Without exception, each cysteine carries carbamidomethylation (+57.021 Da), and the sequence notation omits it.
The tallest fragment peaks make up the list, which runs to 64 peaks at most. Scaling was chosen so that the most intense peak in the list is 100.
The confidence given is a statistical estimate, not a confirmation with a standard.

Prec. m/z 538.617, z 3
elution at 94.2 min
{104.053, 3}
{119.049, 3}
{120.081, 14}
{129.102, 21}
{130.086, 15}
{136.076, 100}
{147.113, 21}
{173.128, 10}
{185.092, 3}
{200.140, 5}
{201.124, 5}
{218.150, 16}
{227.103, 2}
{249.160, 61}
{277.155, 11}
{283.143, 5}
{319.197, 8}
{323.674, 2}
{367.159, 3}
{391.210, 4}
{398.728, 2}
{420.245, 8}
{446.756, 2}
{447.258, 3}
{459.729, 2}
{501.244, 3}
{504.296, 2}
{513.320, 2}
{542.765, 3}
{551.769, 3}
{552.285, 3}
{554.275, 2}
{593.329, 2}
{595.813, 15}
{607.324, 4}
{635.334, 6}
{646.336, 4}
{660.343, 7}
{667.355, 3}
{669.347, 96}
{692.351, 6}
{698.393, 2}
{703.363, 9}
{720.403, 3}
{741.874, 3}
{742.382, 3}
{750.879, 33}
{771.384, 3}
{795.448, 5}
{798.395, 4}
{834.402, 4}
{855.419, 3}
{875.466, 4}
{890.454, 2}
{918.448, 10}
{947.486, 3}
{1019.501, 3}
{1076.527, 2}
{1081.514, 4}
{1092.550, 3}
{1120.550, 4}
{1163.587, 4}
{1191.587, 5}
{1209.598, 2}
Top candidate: LYFSRLMGPETTAK - 99%
Chemical formula: C73H116N18O21S | Bonds covered: 11 of 13 | Neutral mass: 1612.829 Da | Residues the ladder does not order: S4-R5, P9-E10
Ion assignments: 147.11 y1; 218.15 y2; 319.20 y3; 420.25 y4; 646.34 y6; 323.67 y6^2; 703.36 y7; 834.40 y8; 947.49 y9; 595.81 y11^2; 669.35 y12^2; 750.88 y13^2; 277.16 b2; 667.36 b5; 129.10 y1-18; 130.09 y1-17; 200.14 y2-18; 201.12 y2-17; 660.34 y12-18^2; 741.87 y13-18^2; 249.16 a2; 227.10 int(PE); 391.21 int(FSR); 504.30 int(FSRL); 554.28 int(YFSR); 104.05 imm M; 120.08 imm F; 136.08 imm Y; 742.38 y13-18^2 M+1

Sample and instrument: Organism of origin: Homo sapiens. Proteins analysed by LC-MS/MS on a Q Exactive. Conditions of this sample: method: Q Exactive, LC-MS/MS. Digestion: trypsin. Peptides were fragmented with HCD.